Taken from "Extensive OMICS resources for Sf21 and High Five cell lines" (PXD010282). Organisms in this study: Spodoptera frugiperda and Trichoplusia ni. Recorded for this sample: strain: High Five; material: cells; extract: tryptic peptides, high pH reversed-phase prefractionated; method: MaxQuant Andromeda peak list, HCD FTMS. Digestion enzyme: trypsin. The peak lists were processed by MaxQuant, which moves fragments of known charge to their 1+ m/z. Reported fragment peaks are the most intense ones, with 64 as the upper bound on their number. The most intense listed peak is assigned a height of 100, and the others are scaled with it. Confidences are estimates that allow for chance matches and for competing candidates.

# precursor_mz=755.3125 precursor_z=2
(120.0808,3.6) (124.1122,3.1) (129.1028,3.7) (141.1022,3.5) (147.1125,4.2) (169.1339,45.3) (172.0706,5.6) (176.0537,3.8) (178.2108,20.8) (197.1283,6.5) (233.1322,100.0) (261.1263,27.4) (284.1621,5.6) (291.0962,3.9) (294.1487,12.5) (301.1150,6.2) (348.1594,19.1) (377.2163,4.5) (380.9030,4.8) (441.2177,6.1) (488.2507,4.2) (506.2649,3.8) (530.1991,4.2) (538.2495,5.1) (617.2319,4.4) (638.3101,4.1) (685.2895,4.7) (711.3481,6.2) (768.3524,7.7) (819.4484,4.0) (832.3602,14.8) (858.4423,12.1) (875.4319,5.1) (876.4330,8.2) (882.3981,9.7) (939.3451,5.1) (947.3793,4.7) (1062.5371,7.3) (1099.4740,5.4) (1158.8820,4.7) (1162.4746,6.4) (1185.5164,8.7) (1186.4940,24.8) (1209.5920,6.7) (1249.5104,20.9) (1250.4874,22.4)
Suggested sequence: M[Oxidation]ISSENFDEFM[Oxidation]K [very high, 99%]
Modifications: oxidation on M1 and oxidation on M11
Calculated monoisotopic mass: 1508.6163 Da
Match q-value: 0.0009
Protein's organism: Trichoplusia ni
Stretches of unproven order: M1-I2, S4-N6, D8-E9
Explained peaks:
mz,ion
120.0808,immonium F
129.1028,y1-H2O
147.1125,y1
197.1283,b2-CH4SO
233.1322,a2
261.1263,b2
284.1621,b3-CH4SO
294.1487,y2
348.1594,b3
377.2163,y3-CH4SO
441.2177,y3
506.2649,y4-CH4SO
685.2895,y5
768.3524,y6-CH4SO
832.3602,y6
882.3981,y7-CH4SO
1162.4746,y9
1185.5164,y10-CH4SO
1249.5104,y10